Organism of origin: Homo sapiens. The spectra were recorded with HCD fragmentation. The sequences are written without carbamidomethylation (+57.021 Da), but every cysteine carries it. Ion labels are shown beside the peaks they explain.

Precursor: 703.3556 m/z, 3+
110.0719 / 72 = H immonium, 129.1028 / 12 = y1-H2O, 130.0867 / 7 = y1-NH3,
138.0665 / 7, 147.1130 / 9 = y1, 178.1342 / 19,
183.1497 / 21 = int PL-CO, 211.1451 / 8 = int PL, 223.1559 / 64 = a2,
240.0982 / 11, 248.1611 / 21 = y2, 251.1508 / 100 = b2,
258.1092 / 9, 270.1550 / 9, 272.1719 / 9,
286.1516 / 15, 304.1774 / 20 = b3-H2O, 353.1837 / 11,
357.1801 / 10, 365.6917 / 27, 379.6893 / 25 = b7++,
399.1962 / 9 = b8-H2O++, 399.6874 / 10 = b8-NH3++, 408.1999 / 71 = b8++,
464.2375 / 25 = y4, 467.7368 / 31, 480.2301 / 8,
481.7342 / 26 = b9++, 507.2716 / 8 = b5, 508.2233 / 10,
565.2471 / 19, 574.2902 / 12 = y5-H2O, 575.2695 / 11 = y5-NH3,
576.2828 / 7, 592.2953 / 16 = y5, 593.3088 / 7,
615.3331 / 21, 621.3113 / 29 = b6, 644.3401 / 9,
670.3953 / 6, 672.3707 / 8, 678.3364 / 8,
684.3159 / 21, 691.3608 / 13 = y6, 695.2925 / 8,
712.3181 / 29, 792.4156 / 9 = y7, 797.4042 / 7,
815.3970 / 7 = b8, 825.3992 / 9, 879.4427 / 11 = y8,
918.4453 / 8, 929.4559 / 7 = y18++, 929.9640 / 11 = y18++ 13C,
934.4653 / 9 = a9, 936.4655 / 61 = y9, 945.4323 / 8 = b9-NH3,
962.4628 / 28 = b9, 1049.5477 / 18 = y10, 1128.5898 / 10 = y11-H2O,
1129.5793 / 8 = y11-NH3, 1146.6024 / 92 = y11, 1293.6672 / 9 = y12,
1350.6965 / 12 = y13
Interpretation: HLAGQNHGFPLGSTVQSETK [0.99]
Formula: C91H142N28O30
From protein: Guanylate-binding protein 6 (GBP6, Q6ZN66)
Residues: 57-76
Protein's organism: Homo sapiens
Observed mass: 2107.045 Da
Stretches of unproven order: H1-L2, A3-Q5, S17-E18